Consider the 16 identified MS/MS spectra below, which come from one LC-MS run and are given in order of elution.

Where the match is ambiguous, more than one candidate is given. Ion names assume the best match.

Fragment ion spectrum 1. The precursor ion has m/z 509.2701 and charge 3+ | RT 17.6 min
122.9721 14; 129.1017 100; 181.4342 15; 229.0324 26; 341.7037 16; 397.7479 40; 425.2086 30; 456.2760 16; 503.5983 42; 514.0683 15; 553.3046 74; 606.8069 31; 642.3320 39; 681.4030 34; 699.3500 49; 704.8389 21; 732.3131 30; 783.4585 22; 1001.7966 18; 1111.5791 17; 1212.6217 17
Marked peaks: 425.2086 (y3 +SYR) | 553.3046 (y4 +K) | 681.4030 (y5 +K) | 397.7479 (y6^2+ +I) | 1111.5791 (y9 +SDD) | 1212.6217 (y10 +T) | 606.8069 (y10^2+) | 642.3320 (y11^2+ +A) | 699.3500 (y12^2+ +N) | 732.3131 (b7) | 503.5983 (precursor-NH3^3+)
Candidate sequences:
1. KNATSDDIKKSYR: 0.99
Mass error: -0.8 ppm
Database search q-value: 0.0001
Precursor neutral mass: 1524.788 Da

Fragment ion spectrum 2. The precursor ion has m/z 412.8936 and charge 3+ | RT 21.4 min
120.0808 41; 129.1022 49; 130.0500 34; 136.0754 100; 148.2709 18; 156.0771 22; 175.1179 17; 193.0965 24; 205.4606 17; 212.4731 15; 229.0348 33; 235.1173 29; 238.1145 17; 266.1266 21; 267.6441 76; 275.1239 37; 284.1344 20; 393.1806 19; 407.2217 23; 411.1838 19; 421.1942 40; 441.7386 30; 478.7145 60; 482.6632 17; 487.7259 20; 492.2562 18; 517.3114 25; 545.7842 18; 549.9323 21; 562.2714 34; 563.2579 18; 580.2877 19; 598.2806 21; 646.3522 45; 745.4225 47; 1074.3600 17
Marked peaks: 175.1179 (y1 +R) | 517.3114 (y4 +QIT) | 646.3522 (y5 +E) | 745.4225 (y6 +V) | 441.7386 (y7^2+ +H) | 492.2562 (b4) | 545.7842 (y9-H2O^2+) | 238.1145 (b4-NH3^2+) | 407.2217 (precursor-NH3^3+)
Candidate sequences:
1. KEPHVEQITR: 0.99
Mass error: -2.6 ppm
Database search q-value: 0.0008
Precursor neutral mass: 1235.659 Da

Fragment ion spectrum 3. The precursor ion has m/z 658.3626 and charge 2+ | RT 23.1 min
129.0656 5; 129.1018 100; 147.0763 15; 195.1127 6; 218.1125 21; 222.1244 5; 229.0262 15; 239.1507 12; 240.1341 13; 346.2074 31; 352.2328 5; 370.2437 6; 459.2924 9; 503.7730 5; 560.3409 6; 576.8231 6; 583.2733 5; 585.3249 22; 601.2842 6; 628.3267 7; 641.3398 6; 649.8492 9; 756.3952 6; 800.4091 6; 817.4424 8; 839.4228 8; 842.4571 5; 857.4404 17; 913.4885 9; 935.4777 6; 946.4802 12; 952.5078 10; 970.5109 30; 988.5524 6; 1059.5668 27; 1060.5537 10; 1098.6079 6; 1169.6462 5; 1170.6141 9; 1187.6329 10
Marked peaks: 147.0763 (y1 +Q) | 218.1125 (y2 +A) | 346.2074 (y3 +K) | 459.2924 (y4 +I) | 560.3409 (y5 +T) | 817.4424 (y7 +EQ) | 946.4802 (y8 +E) | 1059.5668 (y9 +I) | 1187.6329 (y10 +Q) | 370.2437 (b3 +KQI) | 628.3267 (b5 +EE) | 756.3952 (b6 +Q) | 857.4404 (b7 +T) | 970.5109 (b8 +I) | 1098.6079 (b9 +K) | 1169.6462 (b10 +A) | 585.3249 (b10^2+) | 129.0656 (y1-H2O) | 800.4091 (y7-NH3) | 1170.6141 (y10-NH3) | 239.1507 (b2-H2O) | 240.1341 (b2-NH3) | 352.2328 (b3-H2O) | 839.4228 (b7-H2O) | 952.5078 (b8-H2O) | 576.8231 (b10-NH3^2+) | 649.8492 (precursor-NH3^2+)
Candidate sequences:
1. KQIEEQTIKAQ: 0.99
Mass error: -2.8 ppm
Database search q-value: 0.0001
Precursor neutral mass: 1314.711 Da

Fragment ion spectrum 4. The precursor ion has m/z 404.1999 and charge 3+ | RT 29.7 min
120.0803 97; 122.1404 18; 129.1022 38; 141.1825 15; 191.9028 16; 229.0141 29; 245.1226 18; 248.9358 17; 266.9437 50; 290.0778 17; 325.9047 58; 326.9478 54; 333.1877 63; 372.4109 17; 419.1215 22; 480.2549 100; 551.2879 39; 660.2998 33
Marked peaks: 333.1877 (y3 +ARS) | 480.2549 (y4 +F) | 551.2879 (y5 +A) | 660.2998 (b5) | 245.1226 (y2-NH3) | 290.0778 (internal C[Carbamidomethyl]E) | 419.1215 (internal C[Carbamidomethyl]EE) | 120.0803 (imm. F)
Candidate sequences:
1. KIC[Carbamidomethyl]EEAFARS: 0.90
Mass error: -2.8 ppm
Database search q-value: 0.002
Precursor neutral mass: 1209.578 Da

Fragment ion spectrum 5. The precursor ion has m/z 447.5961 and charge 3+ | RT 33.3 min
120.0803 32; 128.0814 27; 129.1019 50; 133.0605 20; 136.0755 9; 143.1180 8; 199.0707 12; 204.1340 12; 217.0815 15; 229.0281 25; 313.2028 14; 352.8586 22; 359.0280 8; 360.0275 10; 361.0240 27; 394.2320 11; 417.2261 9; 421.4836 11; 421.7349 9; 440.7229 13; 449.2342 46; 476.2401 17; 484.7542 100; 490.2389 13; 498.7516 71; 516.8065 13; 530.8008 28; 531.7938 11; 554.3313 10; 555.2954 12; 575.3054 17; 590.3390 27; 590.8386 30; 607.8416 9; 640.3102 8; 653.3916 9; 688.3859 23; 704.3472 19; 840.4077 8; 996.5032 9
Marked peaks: 204.1340 (y2 +GK) | 575.3054 (y5 +ELE) | 688.3859 (y6 +L) | 394.2320 (y7^2+ +V) | 129.1019 (b2^2+ +KK) | 554.3313 (b5 +EPA) | 653.3916 (b6 +V)
Candidate sequences:
1. KKEPAVLELEGK: 0.90
Mass error: -3.5 ppm
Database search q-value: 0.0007
Precursor neutral mass: 1339.766 Da

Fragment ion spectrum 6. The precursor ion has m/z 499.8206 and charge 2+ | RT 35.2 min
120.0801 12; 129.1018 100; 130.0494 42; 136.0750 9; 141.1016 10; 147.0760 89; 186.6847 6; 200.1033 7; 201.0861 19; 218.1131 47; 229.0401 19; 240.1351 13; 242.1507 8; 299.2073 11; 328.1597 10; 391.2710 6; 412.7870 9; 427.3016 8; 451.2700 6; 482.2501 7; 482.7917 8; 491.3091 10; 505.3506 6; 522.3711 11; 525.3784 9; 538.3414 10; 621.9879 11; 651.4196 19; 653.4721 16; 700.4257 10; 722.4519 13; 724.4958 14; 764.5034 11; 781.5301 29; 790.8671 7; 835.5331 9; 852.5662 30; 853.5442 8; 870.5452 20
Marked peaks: 147.0760 (y1 +Q) | 218.1131 (y2 +A) | 700.4257 (y6) | 870.5452 (y8 +GI) | 299.2073 (b3 +KGI) | 427.3016 (b4 +K) | 653.4721 (b6 +LL) | 781.5301 (b7 +Q) | 391.2710 (b7^2+) | 852.5662 (b8 +A) | 130.0494 (y1-NH3) | 200.1033 (y2-H2O) | 201.0861 (y2-NH3) | 328.1597 (y3-H2O) | 522.3711 (b5-H2O) | 764.5034 (b7-NH3) | 835.5331 (b8-NH3) | 491.3091 (precursor-NH3^2+) | 242.1507 (internal LQ)
Candidate sequences:
1. KGIKLLQAQ: 0.99
Mass error: -1.8 ppm
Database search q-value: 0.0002
Precursor neutral mass: 997.627 Da

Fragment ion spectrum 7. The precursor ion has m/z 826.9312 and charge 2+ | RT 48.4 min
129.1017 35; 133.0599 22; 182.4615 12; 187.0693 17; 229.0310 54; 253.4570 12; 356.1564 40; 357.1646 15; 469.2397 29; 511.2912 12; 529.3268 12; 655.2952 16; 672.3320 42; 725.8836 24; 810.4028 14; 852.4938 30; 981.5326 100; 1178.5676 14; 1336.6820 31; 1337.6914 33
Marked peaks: 133.0599 (y1 +N) | 672.3320 (y7) | 852.4938 (b9) | 981.5326 (b10 +E) | 1336.6820 (b14) | 187.0693 (y2-NH3) | 655.2952 (y7-NH3) | 511.2912 (b5-NH3) | 356.1564 (internal PSGN) | 469.2397 (internal PSGNI) | 1337.6914 (b14 M+1)
Candidate sequences:
1. KVTAQGPGLEPSGNIAN: 0.90
Mass error: -3.1 ppm
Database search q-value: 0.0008
Precursor neutral mass: 1651.848 Da

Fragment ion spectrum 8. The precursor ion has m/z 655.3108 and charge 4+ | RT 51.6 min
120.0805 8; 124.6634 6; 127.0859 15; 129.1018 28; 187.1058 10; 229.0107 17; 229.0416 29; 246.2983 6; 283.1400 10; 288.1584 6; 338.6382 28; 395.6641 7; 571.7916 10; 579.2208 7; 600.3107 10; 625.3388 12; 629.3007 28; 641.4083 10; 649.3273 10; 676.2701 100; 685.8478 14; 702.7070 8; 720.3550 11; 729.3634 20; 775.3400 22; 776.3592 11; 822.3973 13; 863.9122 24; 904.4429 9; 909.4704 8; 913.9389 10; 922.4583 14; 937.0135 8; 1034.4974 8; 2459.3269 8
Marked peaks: 579.2208 (y4) | 676.2701 (y5 +P) | 338.6382 (y5^2+) | 775.3400 (y6 +V) | 571.7916 (b11^2+) | 629.3007 (b12^2+ +D) | 685.8478 (b13^2+ +I) | 729.3634 (b14^2+ +S) | 822.3973 (b16^2+ +EG) | 922.4583 (b18^2+ +TV) | 720.3550 (b14-H2O^2+) | 863.9122 (b17-H2O^2+) | 913.9389 (b18-NH3^2+)
Candidate sequences:
1. KSRQPSGAGLC[Carbamidomethyl]DISEGTVVPEDRC[Carbamidomethyl]: 0.90
Mass error: -3.2 ppm
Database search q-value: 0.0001
Precursor neutral mass: 2617.214 Da

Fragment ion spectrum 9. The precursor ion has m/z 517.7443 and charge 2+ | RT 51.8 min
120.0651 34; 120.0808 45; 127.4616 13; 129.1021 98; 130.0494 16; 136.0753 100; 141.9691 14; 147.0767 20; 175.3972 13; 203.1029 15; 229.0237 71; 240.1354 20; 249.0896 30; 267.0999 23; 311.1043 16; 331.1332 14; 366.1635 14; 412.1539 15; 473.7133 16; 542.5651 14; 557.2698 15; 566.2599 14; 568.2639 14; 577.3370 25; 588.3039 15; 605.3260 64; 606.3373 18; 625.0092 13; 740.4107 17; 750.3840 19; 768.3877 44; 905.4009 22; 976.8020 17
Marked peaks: 120.0651 (y1 +T) | 267.0999 (y2 +M[Oxidation]) | 605.3260 (b5) | 768.3877 (b6 +Y) | 203.1029 (y2-CH4SO) | 249.0896 (y2-H2O) | 366.1635 (y3-CH4SO) | 412.1539 (y3-H2O) | 240.1354 (b2-H2O) | 588.3039 (b5-NH3) | 750.3840 (b6-H2O) | 577.3370 (a5) | 311.1043 (internal YM[Oxidation]) | 120.0808 (imm. F) | 136.0753 (imm. Y)
Candidate sequences:
1. KEFSIYM[Oxidation]T: 0.90
Mass error: -4.8 ppm
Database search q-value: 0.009
Precursor neutral mass: 1033.474 Da

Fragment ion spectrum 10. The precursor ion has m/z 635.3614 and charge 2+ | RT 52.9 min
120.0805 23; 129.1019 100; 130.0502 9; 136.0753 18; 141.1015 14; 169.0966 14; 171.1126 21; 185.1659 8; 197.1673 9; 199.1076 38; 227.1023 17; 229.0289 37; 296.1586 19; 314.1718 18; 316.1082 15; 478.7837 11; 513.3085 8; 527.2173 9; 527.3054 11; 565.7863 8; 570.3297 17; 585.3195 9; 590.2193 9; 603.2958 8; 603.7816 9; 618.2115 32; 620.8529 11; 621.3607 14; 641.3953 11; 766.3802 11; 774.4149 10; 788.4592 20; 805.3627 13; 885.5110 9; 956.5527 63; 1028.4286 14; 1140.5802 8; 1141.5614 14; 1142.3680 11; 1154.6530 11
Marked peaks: 314.1718 (y3 +PTP) | 641.3953 (b6) | 788.4592 (b7 +F) | 885.5110 (b8 +P) | 956.5527 (b9 +A) | 478.7837 (b9^2+) | 527.3054 (b10^2+ +P) | 1154.6530 (b11 +T) | 199.1076 (y2-H2O) | 296.1586 (y3-H2O) | 227.1023 (b2-NH3) | 120.0805 (imm. F)
Candidate sequences:
1. KDGKVIFPAPTP: 0.99
Mass error: -3.6 ppm
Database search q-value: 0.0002
Precursor neutral mass: 1268.708 Da

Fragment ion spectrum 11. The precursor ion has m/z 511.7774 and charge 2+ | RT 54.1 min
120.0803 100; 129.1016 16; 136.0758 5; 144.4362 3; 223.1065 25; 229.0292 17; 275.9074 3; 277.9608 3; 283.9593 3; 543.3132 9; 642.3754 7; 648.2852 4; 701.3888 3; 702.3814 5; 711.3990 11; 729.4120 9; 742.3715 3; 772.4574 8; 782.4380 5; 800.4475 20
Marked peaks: 223.1065 (y2 +FG) | 543.3132 (b5) | 642.3754 (b6 +V) | 729.4120 (b7 +S) | 800.4475 (b8 +A) | 711.3990 (b7-H2O) | 782.4380 (b8-H2O) | 772.4574 (a8) | 120.0803 (imm. F)
Candidate sequences:
1. KLTEAVSAFG: 0.90
Mass error: -4.1 ppm
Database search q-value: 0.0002
Precursor neutral mass: 1021.540 Da

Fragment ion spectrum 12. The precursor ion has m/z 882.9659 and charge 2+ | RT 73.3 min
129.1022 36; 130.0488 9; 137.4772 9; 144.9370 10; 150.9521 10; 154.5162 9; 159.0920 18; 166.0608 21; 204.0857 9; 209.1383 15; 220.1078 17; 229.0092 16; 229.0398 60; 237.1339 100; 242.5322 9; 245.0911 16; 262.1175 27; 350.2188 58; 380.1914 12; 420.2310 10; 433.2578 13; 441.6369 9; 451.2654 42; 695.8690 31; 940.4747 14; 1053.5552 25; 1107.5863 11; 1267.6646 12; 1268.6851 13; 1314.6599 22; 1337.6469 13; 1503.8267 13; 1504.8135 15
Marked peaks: 262.1175 (y2 +WG) | 1314.6599 (y12) | 237.1339 (b2 +VH) | 350.2188 (b3 +L) | 451.2654 (b4 +T) | 695.8690 (b13^2+) | 1503.8267 (b14 +L) | 433.2578 (b4-H2O) | 209.1383 (a2) | 159.0920 (imm. W)
Candidate sequences:
1. VHLTPEEKTAVNALWG: 0.90
Mass error: -1.9 ppm
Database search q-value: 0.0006
Precursor neutral mass: 1763.917 Da

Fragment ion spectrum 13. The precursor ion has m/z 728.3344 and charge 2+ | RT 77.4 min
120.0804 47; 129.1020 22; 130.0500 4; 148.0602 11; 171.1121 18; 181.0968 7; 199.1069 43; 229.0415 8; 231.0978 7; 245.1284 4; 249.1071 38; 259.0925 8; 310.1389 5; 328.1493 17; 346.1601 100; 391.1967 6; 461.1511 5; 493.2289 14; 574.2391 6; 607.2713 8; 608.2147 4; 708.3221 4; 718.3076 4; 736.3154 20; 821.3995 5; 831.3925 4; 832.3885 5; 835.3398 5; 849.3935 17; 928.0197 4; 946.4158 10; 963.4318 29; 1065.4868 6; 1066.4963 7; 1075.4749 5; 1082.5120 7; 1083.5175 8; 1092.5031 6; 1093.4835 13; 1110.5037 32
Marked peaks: 148.0602 (y1 +E) | 249.1071 (y2 +T) | 346.1601 (y3 +P) | 493.2289 (y4 +F) | 391.1967 (b3 +KFD) | 607.2713 (b5 +TD) | 736.3154 (b6 +E) | 849.3935 (b7 +L) | 963.4318 (b8 +N) | 1110.5037 (b9 +F) | 130.0500 (y1-H2O) | 231.0978 (y2-H2O) | 328.1493 (y3-H2O) | 718.3076 (b6-H2O) | 831.3925 (b7-H2O) | 946.4158 (b8-NH3) | 1092.5031 (b9-H2O) | 1093.4835 (b9-NH3) | 708.3221 (a6) | 821.3995 (a7) | 1082.5120 (a9) | 171.1121 (internal PT-CO) | 181.0968 (internal PT-H2O) | 199.1069 (internal PT) | 245.1284 (internal FP) | 461.1511 (internal DTDE) | 120.0804 (imm. F) | 1083.5175 (a9 M+1)
Candidate sequences:
1. KFDTDELNFPTE: 0.99
Mass error: -1.6 ppm
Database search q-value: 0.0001
Precursor neutral mass: 1454.654 Da

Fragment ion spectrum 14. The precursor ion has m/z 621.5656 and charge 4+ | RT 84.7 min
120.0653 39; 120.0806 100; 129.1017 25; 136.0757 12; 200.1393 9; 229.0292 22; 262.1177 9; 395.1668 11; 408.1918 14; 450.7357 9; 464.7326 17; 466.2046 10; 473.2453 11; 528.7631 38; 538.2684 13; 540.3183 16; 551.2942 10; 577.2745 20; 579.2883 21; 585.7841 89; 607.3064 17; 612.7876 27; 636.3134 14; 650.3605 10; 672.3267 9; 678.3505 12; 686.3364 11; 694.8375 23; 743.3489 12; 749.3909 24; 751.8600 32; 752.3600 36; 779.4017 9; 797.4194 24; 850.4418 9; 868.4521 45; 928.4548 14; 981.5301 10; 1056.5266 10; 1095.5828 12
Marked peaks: 120.0653 (y1 +T) | 540.3183 (y5) | 797.4194 (y7 +EQ) | 868.4521 (y8 +A) | 981.5301 (y9 +L) | 1095.5828 (y10 +N) | 538.2684 (b5) | 408.1918 (b7^2+ +YN) | 928.4548 (b8 +L) | 464.7326 (b8^2+) | 1056.5266 (b9 +Q) | 528.7631 (b9^2+) | 585.7841 (b10^2+ +N) | 694.8375 (b12^2+ +AF) | 751.8600 (b13^2+ +N) | 650.3605 (y6-H2O) | 779.4017 (y7-H2O) | 850.4418 (y8-H2O) | 577.2745 (b10-NH3^2+) | 612.7876 (b11-NH3^2+) | 686.3364 (b12-NH3^2+) | 743.3489 (b13-NH3^2+) | 262.1177 (internal FN) | 395.1668 (internal EQH) | 466.2046 (internal AEQH) | 120.0806 (imm. F) | 136.0757 (imm. Y) | 752.3600 (b13^2+ M+1)
Candidate sequences:
1. KSNAHYNLQNAFNLAEQHLGLT: 0.99
Mass error: -0.8 ppm
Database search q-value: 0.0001
Precursor neutral mass: 2482.233 Da

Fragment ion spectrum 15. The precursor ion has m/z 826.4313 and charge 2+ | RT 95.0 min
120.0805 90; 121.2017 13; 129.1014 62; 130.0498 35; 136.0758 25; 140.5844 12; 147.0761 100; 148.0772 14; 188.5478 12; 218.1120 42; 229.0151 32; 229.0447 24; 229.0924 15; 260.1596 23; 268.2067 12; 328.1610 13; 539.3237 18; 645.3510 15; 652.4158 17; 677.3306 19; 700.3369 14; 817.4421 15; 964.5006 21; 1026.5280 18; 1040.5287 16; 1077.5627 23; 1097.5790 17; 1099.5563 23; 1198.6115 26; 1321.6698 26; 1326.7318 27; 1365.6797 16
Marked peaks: 147.0761 (y1 +Q) | 218.1120 (y2 +A) | 645.3510 (b6) | 817.4421 (b8 +AT) | 964.5006 (b9 +F) | 1321.6698 (b12 +LDE) | 130.0498 (y1-NH3) | 120.0805 (imm. F)
Candidate sequences:
1. KTSQTVATFLDELAQ: 0.90
Mass error: +1.0 ppm
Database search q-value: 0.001
Precursor neutral mass: 1650.848 Da

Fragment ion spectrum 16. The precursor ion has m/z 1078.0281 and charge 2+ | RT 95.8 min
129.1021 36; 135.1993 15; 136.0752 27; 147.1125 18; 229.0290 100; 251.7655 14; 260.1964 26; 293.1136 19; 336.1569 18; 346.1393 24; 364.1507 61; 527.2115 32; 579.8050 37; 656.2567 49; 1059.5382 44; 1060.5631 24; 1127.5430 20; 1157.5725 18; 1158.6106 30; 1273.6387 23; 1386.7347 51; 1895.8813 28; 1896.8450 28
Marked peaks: 147.1125 (y1 +K) | 260.1964 (y2 +I) | 1059.5382 (y10) | 1158.6106 (y11 +V) | 579.8050 (y11^2+) | 1273.6387 (y12 +D) | 1386.7347 (y13 +L) | 364.1507 (b3 +[Acetyl]-ASY) | 527.2115 (b4 +Y) | 656.2567 (b5 +E) | 1895.8813 (b17) | 129.1021 (y1-H2O) | 346.1393 (b3-H2O) | 336.1569 (a3) | 293.1136 (internal YE) | 136.0752 (imm. Y)
Candidate sequences:
1. [Acetyl]-ASYYEILDVPRSASADDIK: 0.99
Mass error: -3.0 ppm
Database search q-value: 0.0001
Precursor neutral mass: 2154.042 Da

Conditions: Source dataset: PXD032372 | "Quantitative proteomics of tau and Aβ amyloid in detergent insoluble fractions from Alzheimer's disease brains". Source organism: Homo sapiens. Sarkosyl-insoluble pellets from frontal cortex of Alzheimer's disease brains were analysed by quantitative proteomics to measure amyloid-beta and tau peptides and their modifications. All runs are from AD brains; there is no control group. The sample: material: frontal cortex; clinical group: Alzheimer's disease. The protease here was Lys-N. The measurements used Orbitrap Eclipse as the mass spectrometer and HCD for fragmentation.